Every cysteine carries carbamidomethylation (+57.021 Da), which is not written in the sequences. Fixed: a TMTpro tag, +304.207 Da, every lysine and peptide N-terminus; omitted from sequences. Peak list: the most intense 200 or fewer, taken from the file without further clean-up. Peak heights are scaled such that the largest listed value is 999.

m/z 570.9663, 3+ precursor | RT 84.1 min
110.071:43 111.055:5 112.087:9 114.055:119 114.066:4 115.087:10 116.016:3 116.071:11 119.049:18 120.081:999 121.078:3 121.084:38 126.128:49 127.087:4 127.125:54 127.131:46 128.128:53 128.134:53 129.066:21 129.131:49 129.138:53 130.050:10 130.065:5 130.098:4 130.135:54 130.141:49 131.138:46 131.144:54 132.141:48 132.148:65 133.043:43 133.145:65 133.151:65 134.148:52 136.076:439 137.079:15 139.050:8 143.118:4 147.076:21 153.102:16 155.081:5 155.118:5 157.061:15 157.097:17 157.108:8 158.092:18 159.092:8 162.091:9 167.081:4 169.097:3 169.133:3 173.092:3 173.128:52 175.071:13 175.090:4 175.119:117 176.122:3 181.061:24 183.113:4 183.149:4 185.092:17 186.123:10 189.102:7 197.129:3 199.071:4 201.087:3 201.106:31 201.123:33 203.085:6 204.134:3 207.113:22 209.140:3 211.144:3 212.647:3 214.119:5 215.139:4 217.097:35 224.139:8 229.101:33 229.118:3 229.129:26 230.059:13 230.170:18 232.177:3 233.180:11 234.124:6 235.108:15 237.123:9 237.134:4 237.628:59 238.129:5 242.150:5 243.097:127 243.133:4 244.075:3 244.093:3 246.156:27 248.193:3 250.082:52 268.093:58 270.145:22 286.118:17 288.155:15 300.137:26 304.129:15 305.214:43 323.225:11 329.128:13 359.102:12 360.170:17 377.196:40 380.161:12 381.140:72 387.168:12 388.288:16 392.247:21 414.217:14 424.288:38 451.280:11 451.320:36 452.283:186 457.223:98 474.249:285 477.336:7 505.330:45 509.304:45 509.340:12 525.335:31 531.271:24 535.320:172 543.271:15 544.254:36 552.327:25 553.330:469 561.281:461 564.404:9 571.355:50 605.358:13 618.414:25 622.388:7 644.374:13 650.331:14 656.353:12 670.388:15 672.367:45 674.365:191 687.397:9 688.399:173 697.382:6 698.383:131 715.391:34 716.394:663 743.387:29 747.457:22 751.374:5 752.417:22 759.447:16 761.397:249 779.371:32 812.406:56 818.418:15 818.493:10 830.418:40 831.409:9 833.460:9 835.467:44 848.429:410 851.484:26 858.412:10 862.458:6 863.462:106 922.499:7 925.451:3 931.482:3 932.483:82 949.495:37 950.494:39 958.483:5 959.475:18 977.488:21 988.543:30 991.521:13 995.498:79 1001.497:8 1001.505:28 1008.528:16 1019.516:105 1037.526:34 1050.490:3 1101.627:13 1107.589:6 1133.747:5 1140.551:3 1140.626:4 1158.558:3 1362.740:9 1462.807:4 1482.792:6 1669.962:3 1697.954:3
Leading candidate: FTYFSSLSPMAR
Confidence in the match: near certain
Formula: C73[13C]7H120N16[15N]2O21S; Mass error: -0.1 ppm; Bonds covered: 11 of 11; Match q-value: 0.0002; Source protein: Similar to human chromosome 1 open reading frame 198 (C19h1orf198, D3ZY47); Protein's organism: Rattus norvegicus; Neutral mass: 1709.877 Da
Explained peaks:
immonium F 120.081
b3 716.394
b2 553.330
y5 561.281
immonium Y 136.076
y8 848.429
y4 474.249
y7 761.397
y6 674.365
b1 452.283
a3 688.399
b2-H2O 535.320
b3-H2O 698.383
y1 175.119
b4 863.462
b6-H2O 1019.516
y4-NH3 457.223
b5-H2O 932.483
y9 995.498
tag reporter 133.145
tag reporter 133.151
tag reporter 132.148
y4(2+) 237.628
tag reporter 127.125
tag reporter 130.135
tag reporter 131.144
tag reporter 128.128
tag reporter 128.134
tag reporter 129.138
int(SL-CO) 173.128
tag reporter 134.148
tag reporter 126.128
tag reporter 130.141
tag reporter 129.131
tag reporter 132.141
tag reporter 131.138
tag reporter 127.131
a4 835.467
tag ion 305.214
y8-H2O 830.418
y3 377.196
b5 950.494
immonium F iso1 121.084
a1 424.288
y5-NH3 544.254
int(FS-H2O) 217.097
b6 1037.526
int(SL) 201.123
int(PM) 229.101
a2 525.335
int(PM-CO) 201.106
y7-H2O 743.387
y2 246.156
int(PMA) 300.137
y2-NH3 229.129
int(SSL-H2O) 270.145
int(FS-CO) 207.113
int(SS-CO) 147.076
y9-H2O 977.488
y1-NH3 158.092
int(SP-CO) 157.097
y3-NH3 360.170
int(SP) 185.092
y5-H2O 543.271
int(FS) 235.108
int(SSL) 288.155
int(SS-H2O) 157.061
immonium Y iso1 137.079
int(SS) 175.071
y6-H2O 656.353
int(SPMA) 387.168
immonium R-NH3 112.087
y8-NH3 831.409
y1-H2O 157.108
a5 922.499
y3(2+) 189.102
int(MA) 203.085
y4(2+) iso1 238.129
int(SL-H2O) 183.113
int(SP-H2O) 167.081
int(MA-CO) 175.090
y4-NH3(2+) 229.118
y1 iso1 176.122
y10-H2O 1140.551
y10 1158.558

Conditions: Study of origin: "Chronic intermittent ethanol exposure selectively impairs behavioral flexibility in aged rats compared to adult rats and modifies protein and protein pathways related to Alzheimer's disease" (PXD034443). Species sampled: Rattus norvegicus. The sample: material: hippocampus; time: young adult (8 weeks old at start); tmt mix: ethanol gavage and water gavage rats; fraction: 23. Digestion protease: trypsin. What were the spectra measured on? Q Exactive HF.